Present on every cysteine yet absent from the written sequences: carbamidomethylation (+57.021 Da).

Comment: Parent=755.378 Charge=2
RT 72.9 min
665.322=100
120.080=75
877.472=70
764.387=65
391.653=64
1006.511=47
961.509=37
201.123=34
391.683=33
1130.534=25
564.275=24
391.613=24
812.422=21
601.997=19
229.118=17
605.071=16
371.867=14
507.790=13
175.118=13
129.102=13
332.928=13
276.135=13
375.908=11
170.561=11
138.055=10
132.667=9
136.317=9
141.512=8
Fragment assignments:
175.118 → y1 +R
564.275 → y5
665.322 → y6 +T
764.387 → y7 +V
877.472 → y8 +L
1006.511 → y9 +E
229.118 → b2 +DL
201.123 → a2
276.135 → int FQ
120.080 → F immonium
Leading candidate: DLFQELVTSSTNR (near certain, 99%)
Chemical formula: C64H104N18O24; Theoretical neutral mass: 1508.7471 Da; Intensity explained: 57%; Measured neutral mass: 1508.741 Da; Order not shown by the fragments: D1-L2, F3-Q4, S9-N12

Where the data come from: The sample derives from Schistosoma mansoni. Dissected worm fragments were sonicated, denatured with RapiGest, reduced, alkylated and trypsin-digested; 700 ng of peptides per run were separated over a 90 min gradient on a Q Exactive HF in positive mode with Top16 DDA. Sample conditions: material: esophageal fragment of adult worm; time: adult, 45 days after mouse infection. Enzyme: trypsin. Acquisition instrument: Q Exactive HF.